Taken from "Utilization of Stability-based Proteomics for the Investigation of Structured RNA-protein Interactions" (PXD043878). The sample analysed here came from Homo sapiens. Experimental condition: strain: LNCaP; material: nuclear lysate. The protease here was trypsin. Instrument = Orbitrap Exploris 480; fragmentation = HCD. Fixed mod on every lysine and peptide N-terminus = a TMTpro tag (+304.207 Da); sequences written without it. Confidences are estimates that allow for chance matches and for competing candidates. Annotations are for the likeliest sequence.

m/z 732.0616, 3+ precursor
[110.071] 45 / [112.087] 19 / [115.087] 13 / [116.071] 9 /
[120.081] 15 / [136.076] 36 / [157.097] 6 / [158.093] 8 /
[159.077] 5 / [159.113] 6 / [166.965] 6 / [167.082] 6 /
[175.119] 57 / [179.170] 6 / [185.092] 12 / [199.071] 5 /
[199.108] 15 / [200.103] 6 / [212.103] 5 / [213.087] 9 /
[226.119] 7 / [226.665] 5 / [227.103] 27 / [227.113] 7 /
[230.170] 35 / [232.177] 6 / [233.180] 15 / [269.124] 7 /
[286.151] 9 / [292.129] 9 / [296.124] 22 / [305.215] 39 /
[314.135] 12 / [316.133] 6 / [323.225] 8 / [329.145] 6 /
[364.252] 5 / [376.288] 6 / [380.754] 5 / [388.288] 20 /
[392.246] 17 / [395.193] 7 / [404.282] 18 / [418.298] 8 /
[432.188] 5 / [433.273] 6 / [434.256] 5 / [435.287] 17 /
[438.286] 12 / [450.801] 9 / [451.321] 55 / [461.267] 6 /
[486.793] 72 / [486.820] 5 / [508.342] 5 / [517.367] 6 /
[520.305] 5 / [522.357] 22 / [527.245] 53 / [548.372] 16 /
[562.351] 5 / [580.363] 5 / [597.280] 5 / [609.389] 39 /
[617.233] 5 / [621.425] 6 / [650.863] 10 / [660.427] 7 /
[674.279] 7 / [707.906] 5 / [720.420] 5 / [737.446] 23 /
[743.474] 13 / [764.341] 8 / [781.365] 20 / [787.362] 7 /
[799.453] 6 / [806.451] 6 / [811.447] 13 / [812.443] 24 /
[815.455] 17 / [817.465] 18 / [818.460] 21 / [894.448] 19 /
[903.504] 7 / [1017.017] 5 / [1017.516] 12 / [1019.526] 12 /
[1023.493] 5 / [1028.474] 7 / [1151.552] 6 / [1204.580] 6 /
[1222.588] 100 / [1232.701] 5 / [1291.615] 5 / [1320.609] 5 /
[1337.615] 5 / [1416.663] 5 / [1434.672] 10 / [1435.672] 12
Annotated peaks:
| m/z | ion |
|---|---|
| 175.119 | y1 |
| 597.280 | y4 |
| 781.365 | y6 |
| 894.448 | y7 |
| 1023.493 | y8 |
| 1151.552 | y9 |
| 1222.588 | y10 |
| 1337.615 | y11 |
| 1434.672 | y12 |
| 404.282 | b1 |
| 517.367 | b2 |
| 380.754 | b4++ |
| 486.793 | b6++ |
| 650.863 | b9++ |
| 799.453 | b12++ |
| 158.093 | y1-NH3 |
| 286.151 | y2-NH3 |
| 764.341 | y6-NH3 |
| 1204.580 | y10-H2O |
| 1416.663 | y12-H2O |
| 743.474 | b4-NH3 |
| 376.288 | a1 |
| 316.133 | internal PSM |
| 329.145 | internal AQE |
| 112.087 | imm. R-NH3 |
| 136.076 | imm. Y |
| 305.215 | intact tag |
| 1435.672 | y12 isotope |
Candidate: VLSRPN[+0.9840]AQELPSMYQR
Posterior probability: 0.99
PTMs: deamidation on N6
Elemental formula: C89[13C]7H157N25[15N]2O29S
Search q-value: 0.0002
Source protein: Prohibitin-2 (PHB2, Q99623)
Residues whose order the peaks leave open: S3-R4, P11-S12, M13-Q15